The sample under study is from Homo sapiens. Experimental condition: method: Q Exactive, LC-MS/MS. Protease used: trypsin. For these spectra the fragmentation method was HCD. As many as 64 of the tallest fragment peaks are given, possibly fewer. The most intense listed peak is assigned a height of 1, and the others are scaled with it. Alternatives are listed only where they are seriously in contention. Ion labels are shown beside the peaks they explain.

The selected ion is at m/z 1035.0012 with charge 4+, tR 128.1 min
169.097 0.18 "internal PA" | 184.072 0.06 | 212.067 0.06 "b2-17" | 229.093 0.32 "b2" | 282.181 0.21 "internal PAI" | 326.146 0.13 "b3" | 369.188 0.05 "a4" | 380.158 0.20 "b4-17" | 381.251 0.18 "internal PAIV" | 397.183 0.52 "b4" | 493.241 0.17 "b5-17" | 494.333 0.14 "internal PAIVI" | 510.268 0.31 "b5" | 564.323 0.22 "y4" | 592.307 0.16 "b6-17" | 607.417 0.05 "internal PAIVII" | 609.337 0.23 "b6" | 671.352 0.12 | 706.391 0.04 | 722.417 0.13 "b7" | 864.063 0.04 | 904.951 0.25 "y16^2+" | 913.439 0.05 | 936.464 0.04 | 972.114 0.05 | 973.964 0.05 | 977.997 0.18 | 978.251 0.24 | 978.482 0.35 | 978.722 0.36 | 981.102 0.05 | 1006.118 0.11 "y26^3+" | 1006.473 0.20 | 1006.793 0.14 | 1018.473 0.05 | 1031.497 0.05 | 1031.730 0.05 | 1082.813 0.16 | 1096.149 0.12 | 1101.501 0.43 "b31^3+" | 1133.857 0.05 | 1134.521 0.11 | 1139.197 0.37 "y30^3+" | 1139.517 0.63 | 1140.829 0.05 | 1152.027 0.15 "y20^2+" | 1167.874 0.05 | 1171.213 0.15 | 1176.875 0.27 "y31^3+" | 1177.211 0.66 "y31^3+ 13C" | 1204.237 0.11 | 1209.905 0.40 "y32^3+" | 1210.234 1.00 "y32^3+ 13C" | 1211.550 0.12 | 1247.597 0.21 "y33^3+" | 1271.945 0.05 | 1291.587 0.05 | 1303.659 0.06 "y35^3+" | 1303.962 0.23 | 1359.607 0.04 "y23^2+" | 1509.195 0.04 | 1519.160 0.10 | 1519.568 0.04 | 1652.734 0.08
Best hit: NNPAIVIIGNN(+0.98)GQIHYDHQNDGASQALASC(+57.02)QRDFRNK
P(correct): 45%
Runners-up: NNPAIVIIGNNGQ(+0.98)IHYDHQNDGASQALASC(+57.02)QRDFRNK 15%; NNPAIVIIGN(+0.98)NGQIHYDHQNDGASQALASC(+57.02)QRDFRNK 10%; NNPAIVIIGNNGQIHYDHQNDGASQALASC(+57.02)QRDFRNK as its M+1 isotope 10%
Measured neutral mass: 4135.976 Da